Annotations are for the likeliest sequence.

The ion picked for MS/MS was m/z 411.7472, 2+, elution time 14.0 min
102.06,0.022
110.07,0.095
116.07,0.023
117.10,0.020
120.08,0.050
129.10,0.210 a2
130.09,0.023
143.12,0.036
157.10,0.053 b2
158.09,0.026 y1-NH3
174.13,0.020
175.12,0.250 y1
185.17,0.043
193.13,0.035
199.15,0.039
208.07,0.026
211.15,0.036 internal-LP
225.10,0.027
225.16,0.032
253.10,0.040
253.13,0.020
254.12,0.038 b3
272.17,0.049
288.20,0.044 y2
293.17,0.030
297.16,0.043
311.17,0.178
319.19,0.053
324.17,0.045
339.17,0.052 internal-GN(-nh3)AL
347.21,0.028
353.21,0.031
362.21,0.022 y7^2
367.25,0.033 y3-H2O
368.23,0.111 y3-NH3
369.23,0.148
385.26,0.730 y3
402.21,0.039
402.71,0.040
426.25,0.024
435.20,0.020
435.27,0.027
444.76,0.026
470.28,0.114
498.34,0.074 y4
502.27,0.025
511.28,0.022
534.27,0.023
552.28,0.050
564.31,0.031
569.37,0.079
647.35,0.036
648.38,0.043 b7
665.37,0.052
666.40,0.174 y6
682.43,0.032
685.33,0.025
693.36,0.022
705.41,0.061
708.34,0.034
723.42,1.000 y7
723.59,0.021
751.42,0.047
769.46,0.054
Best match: VGN(-nh3)ALPLR
Certainty: favoured
Precursor neutral mass: 821.480 Da

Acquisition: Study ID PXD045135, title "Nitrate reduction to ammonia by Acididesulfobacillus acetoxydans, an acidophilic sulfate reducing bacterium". Sample species: Acididesulfobacillus acetoxydans. Conditions of this sample: strain: DSM 29876; material: cells; medium: anoxic basal medium with glycerol and yeast extract; time: mid-exponential phase; treatment: nitrate as electron acceptor (20 mM nitrate). The peptides result from digestion with trypsin. Instrument and fragmentation method: Orbitrap Exploris 480, HCD.